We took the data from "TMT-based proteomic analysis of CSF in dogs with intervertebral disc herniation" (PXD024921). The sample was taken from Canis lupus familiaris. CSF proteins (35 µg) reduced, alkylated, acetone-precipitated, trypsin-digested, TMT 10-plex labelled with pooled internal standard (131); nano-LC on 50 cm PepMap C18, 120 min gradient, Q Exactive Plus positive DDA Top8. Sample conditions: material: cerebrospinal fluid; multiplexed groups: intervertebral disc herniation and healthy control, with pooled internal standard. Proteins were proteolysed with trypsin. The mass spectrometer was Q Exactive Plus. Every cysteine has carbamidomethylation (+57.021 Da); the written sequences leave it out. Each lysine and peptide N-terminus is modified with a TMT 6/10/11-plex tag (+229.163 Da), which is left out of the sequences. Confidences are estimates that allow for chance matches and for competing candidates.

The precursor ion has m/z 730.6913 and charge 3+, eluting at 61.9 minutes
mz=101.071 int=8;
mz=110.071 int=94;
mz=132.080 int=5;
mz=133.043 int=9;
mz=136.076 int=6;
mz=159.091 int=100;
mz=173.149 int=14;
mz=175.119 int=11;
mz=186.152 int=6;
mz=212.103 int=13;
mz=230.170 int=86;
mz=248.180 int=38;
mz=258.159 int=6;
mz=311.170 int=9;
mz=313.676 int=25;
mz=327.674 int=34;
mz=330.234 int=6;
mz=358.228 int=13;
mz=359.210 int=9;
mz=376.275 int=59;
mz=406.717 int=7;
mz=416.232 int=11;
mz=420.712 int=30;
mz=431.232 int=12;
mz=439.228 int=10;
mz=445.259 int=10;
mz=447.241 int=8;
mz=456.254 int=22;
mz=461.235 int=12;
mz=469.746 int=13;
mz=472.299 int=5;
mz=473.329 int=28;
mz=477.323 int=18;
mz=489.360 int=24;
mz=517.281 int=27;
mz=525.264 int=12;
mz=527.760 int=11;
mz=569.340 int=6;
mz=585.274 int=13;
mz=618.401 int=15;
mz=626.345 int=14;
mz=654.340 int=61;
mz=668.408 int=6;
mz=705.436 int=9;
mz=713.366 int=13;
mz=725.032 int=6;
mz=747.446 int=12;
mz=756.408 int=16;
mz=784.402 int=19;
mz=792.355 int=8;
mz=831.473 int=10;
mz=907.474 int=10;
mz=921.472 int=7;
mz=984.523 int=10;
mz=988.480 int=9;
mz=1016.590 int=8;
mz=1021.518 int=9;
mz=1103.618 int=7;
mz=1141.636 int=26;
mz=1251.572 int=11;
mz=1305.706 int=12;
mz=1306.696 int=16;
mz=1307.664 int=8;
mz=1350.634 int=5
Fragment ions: 376.275 y1 | 489.360 y2 | 618.401 y3 | 747.446 y4 | 907.474 y5 | 1021.518 y6 | 1251.572 y8 | 1350.634 y9 | 416.232 b2 | 517.281 b3 | 654.340 b4 | 327.674 b4^2 | 420.712 b5^2 | 527.760 b7^2 | 585.274 b8^2 | 921.472 b6-H2O | 626.345 a4 | 110.071 immonium H | 133.043 immonium C(cam) | 159.091 immonium W | 230.170 whole tag
ID: GETHWVDDNCEEIK
Est. probability: 99%
Monoisotopic mass: 2189.0465 Da | Mass error: +2.6 ppm | Intensity explained: 56% | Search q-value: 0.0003 | Species: Canis lupus | Precursor neutral mass: 2189.052 Da